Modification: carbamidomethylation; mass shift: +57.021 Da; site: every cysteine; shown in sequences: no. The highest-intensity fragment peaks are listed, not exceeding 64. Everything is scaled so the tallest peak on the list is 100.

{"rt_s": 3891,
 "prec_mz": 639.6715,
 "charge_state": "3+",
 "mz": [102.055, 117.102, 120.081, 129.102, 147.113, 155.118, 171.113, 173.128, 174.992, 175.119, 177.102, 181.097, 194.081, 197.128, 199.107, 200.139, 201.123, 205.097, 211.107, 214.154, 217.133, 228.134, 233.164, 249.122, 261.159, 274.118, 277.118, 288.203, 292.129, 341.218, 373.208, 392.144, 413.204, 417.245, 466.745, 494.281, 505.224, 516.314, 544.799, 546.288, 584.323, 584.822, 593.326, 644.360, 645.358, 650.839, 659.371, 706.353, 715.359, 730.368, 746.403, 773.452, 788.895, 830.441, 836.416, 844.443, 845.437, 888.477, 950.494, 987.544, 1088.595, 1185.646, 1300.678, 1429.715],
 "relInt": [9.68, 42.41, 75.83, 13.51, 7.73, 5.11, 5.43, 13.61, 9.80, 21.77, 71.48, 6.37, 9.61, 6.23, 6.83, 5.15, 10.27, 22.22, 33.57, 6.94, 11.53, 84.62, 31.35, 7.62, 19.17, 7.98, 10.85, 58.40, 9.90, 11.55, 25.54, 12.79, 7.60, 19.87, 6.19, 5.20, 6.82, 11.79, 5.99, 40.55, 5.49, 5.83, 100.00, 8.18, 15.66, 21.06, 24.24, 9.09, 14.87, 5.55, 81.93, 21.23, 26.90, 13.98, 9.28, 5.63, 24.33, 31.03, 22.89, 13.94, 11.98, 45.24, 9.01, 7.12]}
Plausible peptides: {"VQLFEDPTVDKEVEIR": "99%"}
Calculated mass: 1915.9891 Da | Error: +1.9 ppm | Matched intensity: 64% | Organism: Homo sapiens
Peaks accounted for:
102.055 immonium E
120.081 immonium F
171.113 int(PT-CO)
173.128 int(TV-CO)
175.119 y1
181.097 int(PT-H2O)
199.107 int(PT)
200.139 a2
201.123 int(TV)
211.107 b2-NH3
228.134 b2
233.164 int(LF-CO)
249.122 int(FE-CO)
261.159 int(LF)
277.118 int(FE)
288.203 y2
341.218 b3
392.144 int(FED)
413.204 int(DPTV)
417.245 y3
494.281 y8++
516.314 y4
544.799 y9++
584.323 y10-H2O++
584.822 y10-H2O++ isotope
593.326 y10++
645.358 y5
650.839 y11++
706.353 y12-H2O++
715.359 y12++
773.452 y6
788.895 y13++
845.437 y14++
888.477 y7
987.544 y8
1088.595 y9
1185.646 y10
1300.678 y11
1429.715 y12

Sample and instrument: Taxonomy: Homo sapiens. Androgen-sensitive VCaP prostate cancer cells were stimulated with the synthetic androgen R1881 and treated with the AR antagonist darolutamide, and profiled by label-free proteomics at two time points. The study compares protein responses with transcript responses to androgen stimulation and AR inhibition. Sample conditions: strain: VCaP; material: prostate cancer cell line. Proteins were cut into peptides with trypsin. Acquisition: HCD on Q Exactive Plus.